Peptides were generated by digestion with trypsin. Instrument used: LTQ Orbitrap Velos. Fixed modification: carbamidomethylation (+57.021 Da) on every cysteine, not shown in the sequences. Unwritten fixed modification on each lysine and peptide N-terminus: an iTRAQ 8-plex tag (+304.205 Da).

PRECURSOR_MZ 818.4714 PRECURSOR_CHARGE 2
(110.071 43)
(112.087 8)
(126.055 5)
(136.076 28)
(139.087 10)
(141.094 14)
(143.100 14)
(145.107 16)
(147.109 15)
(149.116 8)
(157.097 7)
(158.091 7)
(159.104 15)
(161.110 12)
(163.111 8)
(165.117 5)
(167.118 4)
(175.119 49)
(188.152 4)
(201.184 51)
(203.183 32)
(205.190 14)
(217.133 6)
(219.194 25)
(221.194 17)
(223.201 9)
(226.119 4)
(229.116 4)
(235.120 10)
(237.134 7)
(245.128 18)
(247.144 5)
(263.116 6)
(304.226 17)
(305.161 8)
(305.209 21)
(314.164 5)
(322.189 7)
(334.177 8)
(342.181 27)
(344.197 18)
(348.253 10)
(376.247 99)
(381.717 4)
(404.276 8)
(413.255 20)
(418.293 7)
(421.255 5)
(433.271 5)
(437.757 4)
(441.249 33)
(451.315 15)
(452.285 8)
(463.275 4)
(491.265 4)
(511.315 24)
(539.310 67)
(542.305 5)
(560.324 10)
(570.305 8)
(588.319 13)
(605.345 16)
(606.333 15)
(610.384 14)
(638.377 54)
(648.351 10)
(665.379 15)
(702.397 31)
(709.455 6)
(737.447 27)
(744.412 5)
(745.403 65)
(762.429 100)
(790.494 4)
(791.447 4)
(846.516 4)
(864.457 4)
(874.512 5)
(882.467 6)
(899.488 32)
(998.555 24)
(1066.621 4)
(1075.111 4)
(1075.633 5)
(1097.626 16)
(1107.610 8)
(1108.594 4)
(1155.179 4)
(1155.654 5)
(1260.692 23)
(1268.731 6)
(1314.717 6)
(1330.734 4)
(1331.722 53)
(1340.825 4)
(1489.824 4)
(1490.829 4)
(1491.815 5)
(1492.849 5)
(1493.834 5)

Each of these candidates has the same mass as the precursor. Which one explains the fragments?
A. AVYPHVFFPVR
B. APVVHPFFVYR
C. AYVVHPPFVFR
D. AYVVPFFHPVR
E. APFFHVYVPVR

Option C. b and y ions matched: 6 for A, 3 for B, 16 for C, 9 for D and 3 for E.

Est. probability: 99%
What each peak is:
m/z 110.071: H immonium
m/z 112.087: R-NH3 immonium
m/z 136.076: Y immonium
m/z 158.091: y1-NH3
m/z 175.119: y1
m/z 217.133: internal PF-CO
m/z 235.120: internal HP
m/z 237.134: internal VH
m/z 245.128: internal PF
m/z 247.144: internal FV
m/z 305.161: y2-NH3
m/z 322.189: y2
m/z 342.181: internal PPF
m/z 344.197: internal PFV
m/z 348.253: a1
m/z 376.247: b1
m/z 381.717: y6 2+
m/z 421.255: y3
m/z 437.757: b5 2+
m/z 441.249: internal PPFV
m/z 491.265: y8-NH3 2+
m/z 511.315: a2
m/z 539.310: b2
m/z 588.319: internal PPFVF
m/z 610.384: a3
m/z 638.377: b3
m/z 648.351: y5-NH3
m/z 665.379: y5
m/z 709.455: a4
m/z 737.447: b4
m/z 745.403: y6-NH3
m/z 762.429: y6
m/z 846.516: a5
m/z 874.512: b5
m/z 882.467: y7-NH3
m/z 899.488: y7
m/z 998.555: y8
m/z 1097.626: y9
m/z 1260.692: y10